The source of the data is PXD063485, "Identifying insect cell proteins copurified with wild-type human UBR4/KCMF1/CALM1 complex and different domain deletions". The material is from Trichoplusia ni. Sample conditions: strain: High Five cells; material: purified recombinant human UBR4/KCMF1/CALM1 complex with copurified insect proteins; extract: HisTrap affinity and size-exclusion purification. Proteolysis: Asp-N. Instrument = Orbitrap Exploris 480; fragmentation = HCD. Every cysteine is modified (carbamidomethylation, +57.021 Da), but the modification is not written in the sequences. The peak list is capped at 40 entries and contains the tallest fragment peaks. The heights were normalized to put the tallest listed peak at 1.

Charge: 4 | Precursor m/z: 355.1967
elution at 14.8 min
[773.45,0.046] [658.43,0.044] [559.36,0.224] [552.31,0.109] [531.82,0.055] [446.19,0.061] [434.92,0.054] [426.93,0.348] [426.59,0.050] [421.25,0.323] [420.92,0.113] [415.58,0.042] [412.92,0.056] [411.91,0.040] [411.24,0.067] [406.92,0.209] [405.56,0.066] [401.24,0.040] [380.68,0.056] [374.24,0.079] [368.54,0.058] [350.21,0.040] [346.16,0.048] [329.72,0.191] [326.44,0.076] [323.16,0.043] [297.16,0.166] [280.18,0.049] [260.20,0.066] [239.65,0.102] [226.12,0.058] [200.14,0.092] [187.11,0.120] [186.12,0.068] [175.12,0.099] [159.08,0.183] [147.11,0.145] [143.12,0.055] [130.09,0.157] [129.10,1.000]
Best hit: DAKSDKDVGKNIK 99%
Monoisotopic mass: 1416.7573 Da
Mass error: +0.3 ppm
Explained intensity: 55%
Backbone bonds with an ion: 9 of 12
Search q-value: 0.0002
Taxon: Trichoplusia ni
Neutral mass: 1416.758 Da
Order taken from the database: S4-K6, G9-K10
Peak annotations:
| m/z | ion |
|---|---|
| 129.10 | y1-18 |
| 130.09 | y1-17 |
| 147.11 | y1 |
| 159.08 | a2 |
| 260.20 | y2 |
| 280.18 | y5(2+) |
| 323.16 | b6(2+) |
| 326.44 | y12(4+) |
| 329.72 | y6(2+) |
| 368.54 | y10(3+) |
| 374.24 | y3 |
| 380.68 | b7(2+) |
| 411.24 | y11(3+) |
| 434.92 | y12(3+) |
| 446.19 | internal-SDKD |
| 552.31 | y10(2+) |
| 559.36 | y5 |
| 658.43 | y6 |
| 773.45 | y7 |